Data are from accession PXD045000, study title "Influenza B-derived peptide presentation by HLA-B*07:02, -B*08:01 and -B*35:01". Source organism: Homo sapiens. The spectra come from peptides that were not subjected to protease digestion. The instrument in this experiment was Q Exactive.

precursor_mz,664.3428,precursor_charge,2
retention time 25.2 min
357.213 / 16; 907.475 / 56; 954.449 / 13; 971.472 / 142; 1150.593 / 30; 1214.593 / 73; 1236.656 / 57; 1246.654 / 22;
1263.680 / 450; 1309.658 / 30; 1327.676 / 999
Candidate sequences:
* M[Oxidation]PREVARDPQL - 0.60
* another sequence or form - 0.40
Observed mass: 1326.671 Da
Peak assignments:
ion	m/z
y3	357.213
b8	971.472
b8-CH4SO	907.475
b8-NH3	954.449
prec	1327.676